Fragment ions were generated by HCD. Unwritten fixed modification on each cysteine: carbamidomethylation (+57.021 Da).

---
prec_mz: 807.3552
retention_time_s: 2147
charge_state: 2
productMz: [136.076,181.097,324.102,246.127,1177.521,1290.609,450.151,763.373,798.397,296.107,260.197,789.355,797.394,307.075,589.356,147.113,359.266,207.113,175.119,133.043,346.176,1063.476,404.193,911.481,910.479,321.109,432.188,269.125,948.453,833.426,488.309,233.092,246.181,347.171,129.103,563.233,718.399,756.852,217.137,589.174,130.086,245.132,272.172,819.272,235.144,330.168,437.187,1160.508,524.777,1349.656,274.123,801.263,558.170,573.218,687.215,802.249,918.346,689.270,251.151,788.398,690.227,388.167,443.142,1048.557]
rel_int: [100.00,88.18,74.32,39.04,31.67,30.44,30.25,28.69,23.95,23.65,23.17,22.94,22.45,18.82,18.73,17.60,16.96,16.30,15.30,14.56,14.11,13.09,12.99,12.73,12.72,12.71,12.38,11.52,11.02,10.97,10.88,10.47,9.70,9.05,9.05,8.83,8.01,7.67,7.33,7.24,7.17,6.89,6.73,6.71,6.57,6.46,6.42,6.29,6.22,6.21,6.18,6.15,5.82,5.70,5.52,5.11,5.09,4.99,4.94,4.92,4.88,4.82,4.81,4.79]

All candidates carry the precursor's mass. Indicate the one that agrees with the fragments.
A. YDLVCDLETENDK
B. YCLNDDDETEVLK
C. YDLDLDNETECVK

The answer is YCLNDDDETEVLK, option B. Matched b and y ions per candidate: 1 for A, 13 for B and 2 for C.

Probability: 0.99
Marked peaks:
- 147.11: y_1
- 260.20: y_2
- 359.27: y_3
- 488.31: y_4
- 589.36: y_5
- 718.40: y_6
- 833.43: y_7
- 948.45: y_8
- 1063.48: y_9
- 1177.52: y_10
- 1290.61: y_11
- 324.10: b_2
- 437.19: b_3
- 129.10: y_1-H2O
- 130.09: y_1-NH3
- 296.11: a_2
- 246.13: internal CL-CO
- 274.12: internal CL
- 330.17: internal TEV
- 388.17: internal CLN
- 133.04: Imm-C(cam)
- 136.08: Imm-Y